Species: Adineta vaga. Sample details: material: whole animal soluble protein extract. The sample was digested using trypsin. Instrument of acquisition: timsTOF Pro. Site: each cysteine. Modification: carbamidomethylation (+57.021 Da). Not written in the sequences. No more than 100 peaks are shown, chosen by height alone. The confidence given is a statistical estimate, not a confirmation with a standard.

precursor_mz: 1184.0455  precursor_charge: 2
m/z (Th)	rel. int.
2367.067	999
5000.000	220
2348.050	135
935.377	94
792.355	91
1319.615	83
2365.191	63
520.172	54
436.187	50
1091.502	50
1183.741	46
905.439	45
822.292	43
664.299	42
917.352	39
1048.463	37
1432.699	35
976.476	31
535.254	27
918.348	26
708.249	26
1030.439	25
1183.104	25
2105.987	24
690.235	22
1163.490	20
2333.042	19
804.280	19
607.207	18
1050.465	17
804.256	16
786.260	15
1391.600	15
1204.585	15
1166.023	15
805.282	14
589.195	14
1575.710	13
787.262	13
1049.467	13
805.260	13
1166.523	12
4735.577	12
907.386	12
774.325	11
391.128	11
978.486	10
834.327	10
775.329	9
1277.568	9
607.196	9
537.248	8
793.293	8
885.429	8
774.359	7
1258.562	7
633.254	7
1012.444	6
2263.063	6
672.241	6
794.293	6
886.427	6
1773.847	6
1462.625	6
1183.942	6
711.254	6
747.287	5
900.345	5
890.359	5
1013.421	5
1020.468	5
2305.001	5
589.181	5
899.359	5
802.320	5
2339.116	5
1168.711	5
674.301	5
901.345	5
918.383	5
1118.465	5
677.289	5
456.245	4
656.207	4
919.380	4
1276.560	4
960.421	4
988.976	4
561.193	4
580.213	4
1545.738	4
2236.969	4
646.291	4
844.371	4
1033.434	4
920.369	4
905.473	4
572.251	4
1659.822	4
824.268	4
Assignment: TCEESTNIIDLDAIQEVCEK
Confidence: firm
Monoisotopic mass: 2366.0618 Da
Error: +6.2 ppm
Matched intensity: 67%
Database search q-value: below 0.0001
Order not shown by the fragments: T1-C2, C18-K20
Assigned peaks: 2367.067 -> prec, 935.377 -> b8, 792.355 -> y6, 1319.615 -> y11, 520.172 -> b4, 436.187 -> y3, 1091.502 -> y9, 905.439 -> y7, 822.292 -> b7, 664.299 -> y5, 1048.463 -> b9, 1432.699 -> y12, 976.476 -> y8, 535.254 -> y4, 708.249 -> b6, 2105.987 -> y18, 690.235 -> b6-H2O, 1163.490 -> b10, 804.280 -> b7-H2O, 607.207 -> b5, 1050.465 -> b9+2i, 1391.600 -> b12, 1204.585 -> y10, 805.282 -> b7-H2O+i, 589.195 -> b5-H2O, 1575.710 -> b14, 1049.467 -> b9+i, 907.386 -> a8, 391.128 -> b3, 1258.562 -> b11-H2O, 794.293 -> a7, 1462.625 -> b13, 1020.468 -> a9, 456.245 -> int(NIID), 988.976 -> y17^2, 646.291 -> y5-H2O, 1659.822 -> y14